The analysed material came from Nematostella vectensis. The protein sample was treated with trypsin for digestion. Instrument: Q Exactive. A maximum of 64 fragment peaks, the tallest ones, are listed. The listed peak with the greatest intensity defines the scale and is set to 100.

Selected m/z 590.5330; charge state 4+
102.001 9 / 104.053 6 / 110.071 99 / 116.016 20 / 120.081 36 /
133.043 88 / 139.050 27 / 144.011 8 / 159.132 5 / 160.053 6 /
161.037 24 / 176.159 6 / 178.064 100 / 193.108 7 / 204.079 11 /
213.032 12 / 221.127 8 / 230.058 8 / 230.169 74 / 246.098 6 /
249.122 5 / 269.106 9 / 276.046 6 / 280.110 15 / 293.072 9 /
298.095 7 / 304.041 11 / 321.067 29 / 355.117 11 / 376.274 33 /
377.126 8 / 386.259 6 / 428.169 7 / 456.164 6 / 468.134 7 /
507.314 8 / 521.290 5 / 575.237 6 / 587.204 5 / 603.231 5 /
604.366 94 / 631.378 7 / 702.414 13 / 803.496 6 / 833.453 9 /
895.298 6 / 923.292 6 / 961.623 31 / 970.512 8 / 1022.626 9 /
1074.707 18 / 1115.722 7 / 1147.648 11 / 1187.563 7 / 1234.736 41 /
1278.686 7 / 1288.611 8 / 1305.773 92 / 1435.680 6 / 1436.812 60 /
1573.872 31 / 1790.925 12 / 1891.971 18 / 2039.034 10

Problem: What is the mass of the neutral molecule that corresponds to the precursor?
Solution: The neutral mass is 2358.103 Da, from (m/z − 1.00728) × 4.

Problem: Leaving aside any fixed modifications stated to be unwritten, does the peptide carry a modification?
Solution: Yes, it has carbamidomethylation on C1, carbamidomethylation on C2, carbamidomethylation on C6, carbamidomethylation on C10, a TMT 6/10/11-plex tag on K12 and a TMT 6/10/11-plex tag on K15.

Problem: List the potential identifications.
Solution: C(cam)C(cam)FTGC(cam)HMAC(cam)LK(tmt)PMK(tmt)
Estimated probability: 99%

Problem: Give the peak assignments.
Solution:
y1: 376.274
y2: 507.314
y3: 604.366
y4: 961.623
y5: 1074.707
y6: 1234.736
y7: 1305.773
y8: 1436.812
y9: 1573.872
y11: 1790.925
y12: 1891.971
y13: 2039.034
b2: 321.067
b3: 468.134
b7: 923.292
a1: 133.043
a2: 293.072
a7: 895.298
internal-FT-CO: 221.127
internal-FT: 249.122
internal-HM: 269.106
internal-C(cam)H: 298.095
internal-GC(cam)H: 355.117
internal-TGC(cam)H: 456.164
internal-C(cam)LK(tmt): 631.378
internal-AC(cam)LK(tmt): 702.414
imm M: 104.053
imm H: 110.071
imm F: 120.081
tag ion: 230.169

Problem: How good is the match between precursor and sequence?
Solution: Expected m/z 590.5324; deviation +1.1 ppm.

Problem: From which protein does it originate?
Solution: WAP domain-containing protein (NEMVEDRAFT_v1g113727, A7SCV5), residues 37 to 51.

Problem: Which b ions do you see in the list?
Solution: b2, b3 and b7.